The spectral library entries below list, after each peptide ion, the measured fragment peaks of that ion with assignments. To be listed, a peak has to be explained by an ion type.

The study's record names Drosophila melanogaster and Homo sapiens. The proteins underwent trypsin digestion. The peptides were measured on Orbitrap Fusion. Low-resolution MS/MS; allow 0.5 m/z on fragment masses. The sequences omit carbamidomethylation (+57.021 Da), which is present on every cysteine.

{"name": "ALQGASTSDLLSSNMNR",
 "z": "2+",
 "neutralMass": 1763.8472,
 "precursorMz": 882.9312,
 "mz_values": [157.06, 175.11, 185.08, 285.11, 289.08, 313.13, 370.17, 413.25, 420.11, 441.21, 534.12, 621.21, 708.20, 709.18, 781.85, 790.88, 821.29, 822.30, 873.64, 934.35, 935.29, 1049.36, 1050.33, 1136.44, 1137.43, 1237.45, 1238.39, 1324.52, 1325.51],
 "intensity_values": [42, 17, 36, 12, 13, 28, 20, 22, 12, 22, 16, 33, 100, 25, 39, 13, 56, 19, 12, 45, 16, 28, 15, 50, 21, 23, 14, 20, 11],
 "ion": ["a2+", "y1+", "b2+", "a3+", "y2+", "b3+", "b4+", "a5+", "y3+", "b5+", "y4+", "y5+", "y6+", "y6+ M+1", "y15-H2O++", "y15++", "y7+", "y7+ M+1", "precursor-H2O++", "y8+", "y8+ M+1", "y9+", "y9+ M+1", "y10+", "y10+ M+1", "y11+", "y11+ M+1", "y12+", "y12+ M+1"]}
Probability: 0.99

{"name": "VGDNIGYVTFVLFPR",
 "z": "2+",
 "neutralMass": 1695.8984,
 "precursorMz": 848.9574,
 "mz_values": [120.06, 129.06, 136.10, 272.11, 369.09, 386.11, 419.18, 471.19, 482.17, 499.16, 532.28, 539.20, 631.27, 702.26, 778.34, 879.40, 880.28, 978.43, 979.41, 1141.52, 1142.48, 1198.55, 1199.54],
 "intensity_values": [16, 11, 23, 27, 15, 26, 23, 26, 12, 23, 15, 12, 17, 15, 18, 52, 23, 52, 23, 29, 13, 100, 58],
 "ion": ["immonium F", "a2+", "immonium Y", "y2+ or b3+", "b4-NH3+", "b4+", "y3+", "a5+", "b5-NH3+", "b5+", "y4+", "b6-NH3+", "y5+", "b7-NH3+", "y6+", "y7+", "y7+ M+1", "y8+", "y8+ M+1", "y9+", "y9+ M+1", "y10+", "y10+ M+1"]}
Probability: 0.99